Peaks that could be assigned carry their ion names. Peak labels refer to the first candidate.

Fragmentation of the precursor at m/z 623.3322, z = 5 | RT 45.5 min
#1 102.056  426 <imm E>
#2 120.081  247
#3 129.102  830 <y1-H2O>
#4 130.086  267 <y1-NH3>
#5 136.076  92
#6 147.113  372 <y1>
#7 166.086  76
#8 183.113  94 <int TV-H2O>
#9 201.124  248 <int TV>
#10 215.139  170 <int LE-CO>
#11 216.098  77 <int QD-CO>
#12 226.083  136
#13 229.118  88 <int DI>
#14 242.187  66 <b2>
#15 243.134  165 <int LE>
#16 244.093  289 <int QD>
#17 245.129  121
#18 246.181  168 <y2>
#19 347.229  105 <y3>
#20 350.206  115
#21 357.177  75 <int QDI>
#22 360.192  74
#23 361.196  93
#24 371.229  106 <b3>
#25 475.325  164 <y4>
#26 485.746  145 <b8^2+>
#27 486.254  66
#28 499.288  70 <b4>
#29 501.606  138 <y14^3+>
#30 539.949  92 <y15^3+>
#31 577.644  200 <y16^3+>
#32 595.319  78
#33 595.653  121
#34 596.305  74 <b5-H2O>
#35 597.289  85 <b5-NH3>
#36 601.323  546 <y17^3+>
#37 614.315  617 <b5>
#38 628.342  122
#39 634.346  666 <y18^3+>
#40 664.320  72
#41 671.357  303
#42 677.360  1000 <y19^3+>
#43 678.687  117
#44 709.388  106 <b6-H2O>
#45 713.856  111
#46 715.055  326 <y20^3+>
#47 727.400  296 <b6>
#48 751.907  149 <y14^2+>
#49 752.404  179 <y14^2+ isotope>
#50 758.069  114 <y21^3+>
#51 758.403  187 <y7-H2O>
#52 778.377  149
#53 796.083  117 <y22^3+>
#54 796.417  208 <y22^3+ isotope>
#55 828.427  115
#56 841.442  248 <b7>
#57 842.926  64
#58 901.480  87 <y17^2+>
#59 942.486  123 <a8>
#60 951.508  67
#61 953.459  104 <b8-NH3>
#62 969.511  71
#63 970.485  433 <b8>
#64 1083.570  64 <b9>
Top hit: KLEQDINELEVALDSANRARADADKTVK (99%)
Monoisotopic mass: 3111.6160 Da | Order not fixed by the main ion series: K1-L2, S15-D24

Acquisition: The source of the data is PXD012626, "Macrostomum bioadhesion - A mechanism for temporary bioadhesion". Species sampled: Macrostomum lignano. Experimental condition: strain: DV1; material: tail tissue; extract: deglycosylated. Protease: Lys-N. Fragmentation: HCD; instrument: Q Exactive.